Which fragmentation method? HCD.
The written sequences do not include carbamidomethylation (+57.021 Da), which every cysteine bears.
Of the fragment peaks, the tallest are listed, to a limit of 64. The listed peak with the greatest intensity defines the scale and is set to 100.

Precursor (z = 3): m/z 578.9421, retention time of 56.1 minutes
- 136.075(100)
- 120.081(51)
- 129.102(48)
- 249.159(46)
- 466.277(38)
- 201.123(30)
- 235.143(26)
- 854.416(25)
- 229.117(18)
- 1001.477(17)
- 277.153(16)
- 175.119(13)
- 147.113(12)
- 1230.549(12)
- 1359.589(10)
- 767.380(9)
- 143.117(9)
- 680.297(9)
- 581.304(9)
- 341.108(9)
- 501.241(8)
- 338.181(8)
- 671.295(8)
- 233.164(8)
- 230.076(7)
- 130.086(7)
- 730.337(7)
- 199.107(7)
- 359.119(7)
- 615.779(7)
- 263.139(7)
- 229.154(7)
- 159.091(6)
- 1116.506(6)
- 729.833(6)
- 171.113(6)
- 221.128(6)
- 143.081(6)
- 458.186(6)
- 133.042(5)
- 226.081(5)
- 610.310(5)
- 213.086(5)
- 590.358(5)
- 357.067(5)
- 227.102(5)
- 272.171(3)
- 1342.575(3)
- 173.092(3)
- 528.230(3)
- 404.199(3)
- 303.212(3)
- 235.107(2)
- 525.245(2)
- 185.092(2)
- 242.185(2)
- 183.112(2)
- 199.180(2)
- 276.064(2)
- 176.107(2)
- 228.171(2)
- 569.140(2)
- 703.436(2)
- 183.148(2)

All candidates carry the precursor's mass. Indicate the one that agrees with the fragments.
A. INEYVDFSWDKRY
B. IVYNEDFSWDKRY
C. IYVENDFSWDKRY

Best fit: C

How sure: 0.99
Peak assignments: immonium F at 120.081, immonium Y at 136.075, immonium W at 159.091, internal-VE-CO at 201.123, internal-VE at 229.117, internal-ND at 230.076, internal-FS at 235.107, internal-YV-CO at 235.143, a2 at 249.159, internal-YV at 263.139, b2 at 277.153, y2 at 338.181, internal-END-H2O at 341.108, internal-END at 359.119, internal-VEND at 458.186, y3 at 466.277, y7++ at 501.241, y4 at 581.304, y9++ at 615.779, y10-H2O++ at 671.295, y10++ at 680.297, y11++ at 729.833, y11++ iso1 at 730.337, y5 at 767.380, y6 at 854.416, y7 at 1001.477, y8 at 1116.506, y9 at 1230.549, y10-NH3 at 1342.575, y10 at 1359.589